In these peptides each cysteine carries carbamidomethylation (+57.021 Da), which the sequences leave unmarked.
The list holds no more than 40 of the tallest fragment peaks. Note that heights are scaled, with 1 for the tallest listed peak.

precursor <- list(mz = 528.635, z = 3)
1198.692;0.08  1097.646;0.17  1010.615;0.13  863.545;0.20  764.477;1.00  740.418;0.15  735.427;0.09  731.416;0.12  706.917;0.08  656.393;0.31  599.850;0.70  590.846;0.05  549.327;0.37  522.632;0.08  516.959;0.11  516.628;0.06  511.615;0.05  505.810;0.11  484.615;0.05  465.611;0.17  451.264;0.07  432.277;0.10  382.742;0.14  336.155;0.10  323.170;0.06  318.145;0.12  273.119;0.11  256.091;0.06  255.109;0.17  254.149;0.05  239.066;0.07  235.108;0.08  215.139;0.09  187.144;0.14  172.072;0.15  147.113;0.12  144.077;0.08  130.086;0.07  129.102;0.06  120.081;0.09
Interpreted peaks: 764.48 (y7), 599.85 (y11++), 549.33 (y10++), 656.39 (y12++), 863.55 (y8), 255.11 (b3-H2O), 1097.65 (y10), 172.07 (b2), 187.14 (internal TL-CO), 382.74 (y7++), 1010.62 (y9), 318.15 (internal TSF-H2O), 147.11 (y1), 505.81 (y9++), 273.12 (b3), 336.16 (internal TSF), 432.28 (y8++), 120.08 (immonium F), 215.14 (internal TL), 735.43 (y14++), 706.92 (y13++), 1198.69 (y11), 235.11 (internal SF), 144.08 (a2), 522.63 (p-H2O+++), 130.09 (y1-NH3), 256.09 (b3-NH3), 129.10 (y1-H2O), 590.85 (y11-H2O++)
Candidate: NGTLTSFVPRPGPLK
P(correct): 0.99
Lower-ranked matches: none in contention
Modified residues: none
Chemical formula: C72H118N20O20
Calculated mass: 1582.8831 Da
Backbone bonds with an ion: 9 of 14
Residues the ladder does not order: P9-L14

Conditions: Sample details: run type: standard. The spectra were recorded with HCD fragmentation. Material: synthetic peptides.